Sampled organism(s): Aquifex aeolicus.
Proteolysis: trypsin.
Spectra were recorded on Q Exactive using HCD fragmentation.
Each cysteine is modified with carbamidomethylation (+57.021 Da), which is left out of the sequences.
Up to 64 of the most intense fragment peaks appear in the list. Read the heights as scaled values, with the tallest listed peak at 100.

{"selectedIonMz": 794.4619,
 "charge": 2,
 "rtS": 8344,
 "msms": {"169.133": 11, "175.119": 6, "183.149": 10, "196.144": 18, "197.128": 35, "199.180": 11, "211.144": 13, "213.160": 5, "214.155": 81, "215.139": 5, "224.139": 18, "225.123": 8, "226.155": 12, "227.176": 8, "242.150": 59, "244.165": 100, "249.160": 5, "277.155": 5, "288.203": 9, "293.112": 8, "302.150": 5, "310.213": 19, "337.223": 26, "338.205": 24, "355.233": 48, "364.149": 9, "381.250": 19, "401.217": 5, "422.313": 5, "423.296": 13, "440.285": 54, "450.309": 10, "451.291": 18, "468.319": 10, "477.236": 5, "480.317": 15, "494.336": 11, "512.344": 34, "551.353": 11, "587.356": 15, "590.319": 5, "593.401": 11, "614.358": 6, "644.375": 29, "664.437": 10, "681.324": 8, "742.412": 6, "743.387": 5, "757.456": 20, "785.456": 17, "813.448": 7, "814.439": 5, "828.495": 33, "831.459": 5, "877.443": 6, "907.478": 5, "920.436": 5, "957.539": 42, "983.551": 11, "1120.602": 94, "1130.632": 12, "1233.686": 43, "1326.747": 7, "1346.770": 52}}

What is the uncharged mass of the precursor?
The m/z less the proton mass (1.00728), all multiplied by 2, is 1586.909 Da.

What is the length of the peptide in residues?
A total of 14 residues.

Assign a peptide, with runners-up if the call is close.
  QILIYEALGFPVPK, 99%

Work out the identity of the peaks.
169.133 (internal PV-28) | 197.128 (internal PV) | 199.180 (internal IL-28) | 214.155 (a(2)) | 224.139 (b(2)-18) | 225.123 (b(2)-17) | 226.155 (y(2)-18) | 227.176 (internal IL) | 242.150 (b(2)) | 244.165 (y(2)) | 249.160 (internal IY-28) | 277.155 (internal IY) | 293.112 (internal YE) | 302.150 (internal GFP) | 337.223 (b(3)-18) | 338.205 (b(3)-17) | 355.233 (b(3)) | 364.149 (internal YEA) | 401.217 (internal GFPV) | 440.285 (y(4)) | 450.309 (b(4)-18) | 451.291 (b(4)-17) | 468.319 (b(4)) | 477.236 (internal IYEA) | 587.356 (y(5)) | 614.358 (b(5)-17) | 644.375 (y(6)) | 742.412 (b(6)-18) | 757.456 (y(7)) | 785.456 (precursor-18(2+)) | 813.448 (b(7)-18) | 814.439 (b(7)-17) | 828.495 (y(8)) | 831.459 (b(7)) | 957.539 (y(9)) | 983.551 (b(9)-18) | 1120.602 (y(10)) | 1130.632 (b(10)-18) | 1233.686 (y(11)) | 1326.747 (b(12)-18) | 1346.770 (y(12))

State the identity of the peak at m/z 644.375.
mz=644.375; ion=y(6); description=the last 6 residues (GFPVPK), charge 1+